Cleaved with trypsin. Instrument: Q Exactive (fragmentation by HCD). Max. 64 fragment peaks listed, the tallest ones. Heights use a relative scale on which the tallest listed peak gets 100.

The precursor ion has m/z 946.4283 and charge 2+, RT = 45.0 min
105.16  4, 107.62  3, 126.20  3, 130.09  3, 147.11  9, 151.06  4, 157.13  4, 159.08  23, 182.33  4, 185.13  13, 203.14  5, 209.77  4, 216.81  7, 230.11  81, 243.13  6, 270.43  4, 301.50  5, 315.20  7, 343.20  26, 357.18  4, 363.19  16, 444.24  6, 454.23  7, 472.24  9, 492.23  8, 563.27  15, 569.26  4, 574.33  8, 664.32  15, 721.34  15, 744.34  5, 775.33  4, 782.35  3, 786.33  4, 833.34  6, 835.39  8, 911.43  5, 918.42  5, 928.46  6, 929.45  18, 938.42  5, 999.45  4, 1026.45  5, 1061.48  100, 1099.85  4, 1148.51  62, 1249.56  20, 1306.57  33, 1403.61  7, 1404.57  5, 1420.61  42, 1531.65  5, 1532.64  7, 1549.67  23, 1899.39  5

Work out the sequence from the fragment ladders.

From precursor m/z 946.4283 and charge 2+, the neutral mass comes to 1890.842 Da.

With water plus a proton (19.018) as the starting point, the y ladder from the C-terminus reads:
y1 147.11: +128.09 = K
y3 363.19: +216.08 = a gap that fits D + T, or E + S (order open)
y4 492.23: +129.04 = E
y5 563.27: +71.04 = A
y6 664.32: +101.05 = T
y7 721.34: +57.02 = G
y8 835.39: +114.05 = N
y10 1061.48: +226.09 = a gap that fits E + P (order open)
y11 1148.51: +87.03 = S
y12 1249.56: +101.05 = T
y13 1306.57: +57.01 = G
y14 1420.61: +114.04 = N
y15 1549.67: +129.06 = E
Spacing between the final y ion and MH+: 342.18 = a gap that fits R + W (order open)

Starting from a proton (1.007), the b series reads from the N-terminus:
b2 159.08: +158.07 = a gap that fits A + S, or G + T (order open)
b3 230.11: +71.03 = A
b4 343.20: +113.09 = L/I
b5 472.24: +129.04 = E
b(n) 744.34: +272.10 = a stretch of undetermined residues

The steps fix [158.07 Da]ALENGTS[226.09 Da]NGTAE[216.08 Da]K, where a mass stands for residues that they leave open. Each L may be isoleucine.

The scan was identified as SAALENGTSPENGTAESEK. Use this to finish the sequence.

- SA: calculated 158.069, observed 158.07
- PE: calculated 226.095, observed 226.09
- SE: calculated 216.075, observed 216.08
The whole peptide comes to 1890.844 Da, against 1890.842 measured.

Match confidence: 0.99
Annotated peaks:
1061.48	y10
230.11	b3
1148.51	y11
1420.61	y14
1306.57	y13
343.20	b4
1549.67	y15
159.08	b2
1249.56	y12
363.19	y3
664.32	y6
563.27	y5
721.34	y7
185.13	int AL
472.24	b5
147.11	y1
835.39	y8
492.23	y4
454.23	b5-18
315.20	a4
1403.61	y14-17
1532.64	y15-17
243.13	int LE
444.24	a5
1531.65	y15-18
744.34	b8
569.26	b6-17
357.18	int LEN
775.33	y15^2
157.13	int AL-28
130.09	y1-17